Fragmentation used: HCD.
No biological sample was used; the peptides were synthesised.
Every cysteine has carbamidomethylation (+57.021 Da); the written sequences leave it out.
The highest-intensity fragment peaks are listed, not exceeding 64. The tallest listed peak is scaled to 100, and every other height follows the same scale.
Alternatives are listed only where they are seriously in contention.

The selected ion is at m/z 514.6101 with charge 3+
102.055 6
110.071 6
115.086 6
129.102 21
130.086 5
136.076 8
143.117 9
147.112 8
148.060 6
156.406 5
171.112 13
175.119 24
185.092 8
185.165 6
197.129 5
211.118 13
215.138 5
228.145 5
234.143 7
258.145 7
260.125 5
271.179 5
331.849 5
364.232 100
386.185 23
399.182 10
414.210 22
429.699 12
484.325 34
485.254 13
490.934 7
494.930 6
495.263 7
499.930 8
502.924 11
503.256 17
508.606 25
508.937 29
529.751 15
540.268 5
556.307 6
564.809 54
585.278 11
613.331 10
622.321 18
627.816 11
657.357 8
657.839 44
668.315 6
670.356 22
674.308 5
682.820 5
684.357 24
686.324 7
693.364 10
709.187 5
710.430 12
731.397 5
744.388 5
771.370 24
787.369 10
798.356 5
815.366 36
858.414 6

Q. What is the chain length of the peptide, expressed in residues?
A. It contains 15 residues.

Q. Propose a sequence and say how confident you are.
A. ARADGGGTESRPVLR - confident, 99%

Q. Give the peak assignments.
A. 364.232 [y6^2+] | 564.809 [y11^2+] | 657.839 [y13^2+] | 815.366 [b9] | 484.325 [y4] | 508.937 [prec-17^3+] | 508.606 [prec-18^3+] | 175.119 [y1] | 684.357 [b14^2+] | 414.210 [b4] | 622.321 [y12^2+] | 529.751 [b11^2+] | 211.118 [b2-17] | 710.430 [y6-17] | 585.278 [b7] | 627.816 [b13^2+] | 399.182 [b9-18^2+] | 787.369 [a9] | 686.324 [b8] | 490.934 [y14^3+] | 668.315 [b8-18] | 102.055 [Imm-E] | 228.145 [b2] | 197.129 [int(PV)] | 271.179 [y2-17]